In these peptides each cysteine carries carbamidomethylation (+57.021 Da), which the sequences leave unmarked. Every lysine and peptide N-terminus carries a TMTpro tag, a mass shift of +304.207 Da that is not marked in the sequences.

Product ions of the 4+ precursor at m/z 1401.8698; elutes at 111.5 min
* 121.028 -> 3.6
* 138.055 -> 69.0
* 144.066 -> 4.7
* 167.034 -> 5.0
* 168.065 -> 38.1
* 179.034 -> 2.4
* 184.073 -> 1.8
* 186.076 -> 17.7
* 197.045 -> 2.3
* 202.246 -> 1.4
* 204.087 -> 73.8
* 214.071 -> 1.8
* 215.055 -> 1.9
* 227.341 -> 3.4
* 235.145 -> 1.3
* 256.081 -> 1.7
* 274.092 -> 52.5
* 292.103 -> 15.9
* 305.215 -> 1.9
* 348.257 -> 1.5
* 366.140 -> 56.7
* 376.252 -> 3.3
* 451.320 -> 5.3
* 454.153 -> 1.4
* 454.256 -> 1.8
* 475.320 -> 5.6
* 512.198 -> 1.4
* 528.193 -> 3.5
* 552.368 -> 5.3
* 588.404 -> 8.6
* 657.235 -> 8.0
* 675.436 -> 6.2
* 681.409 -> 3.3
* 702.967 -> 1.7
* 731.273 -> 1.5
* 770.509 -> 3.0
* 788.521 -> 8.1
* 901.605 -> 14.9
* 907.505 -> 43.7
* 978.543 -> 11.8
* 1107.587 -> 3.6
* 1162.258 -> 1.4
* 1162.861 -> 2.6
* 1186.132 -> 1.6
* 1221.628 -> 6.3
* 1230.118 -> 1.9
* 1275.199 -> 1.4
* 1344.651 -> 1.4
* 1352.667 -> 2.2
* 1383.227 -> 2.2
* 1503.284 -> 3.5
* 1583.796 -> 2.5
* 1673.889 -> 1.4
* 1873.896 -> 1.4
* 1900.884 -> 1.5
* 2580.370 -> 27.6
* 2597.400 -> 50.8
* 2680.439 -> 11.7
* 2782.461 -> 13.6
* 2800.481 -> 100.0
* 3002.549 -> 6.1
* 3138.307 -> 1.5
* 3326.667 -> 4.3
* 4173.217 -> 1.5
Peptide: AVISLLN(HexNAc5Hex6Fuc1NeuAc3)ETMNEAPEETK 0.90
Chemical formula: C215[13C]14H377N31[15N]4O121S | Calculated monoisotopic mass: 5603.4495 Da | Explained intensity: 84% | Bonds covered: 14 of 17 | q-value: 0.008
Assigned peaks:
Y1	2800.481
oxonium HexNAc	204.087
oxonium HexNAc fragment	138.055
oxonium HexHexNAc	366.140
oxonium NeuAc-H2O	274.092
Y0	2597.400
y5	907.505
oxonium HexNAc-2H2O	168.065
oxonium HexNAc-H2O	186.076
oxonium NeuAc	292.103
b6	901.605
y6	978.543
b3	588.404
b5	788.521
oxonium HexHexNAcNeuAc	657.235
y8	1221.628
b4	675.436
b2	475.320
y2	552.368
y1	451.320
oxonium HexNAc fragment	144.066
y7	1107.587
oxonium Hex2HexNAc	528.193
b1	376.252
y3	681.409
b5-H2O	770.509
y9	1352.667
whole tag	305.215
y5++	454.256
a1	348.257
b13-NH3	1673.889
oxonium HexHexNAcFuc	512.198

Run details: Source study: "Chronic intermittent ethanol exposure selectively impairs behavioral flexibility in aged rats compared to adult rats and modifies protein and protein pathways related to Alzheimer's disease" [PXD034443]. Derived from Rattus norvegicus. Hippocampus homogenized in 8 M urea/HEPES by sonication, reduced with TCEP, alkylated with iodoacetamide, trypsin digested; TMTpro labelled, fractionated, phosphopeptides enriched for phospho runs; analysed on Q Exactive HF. Digestion: trypsin. Spectrometer: Q Exactive HF.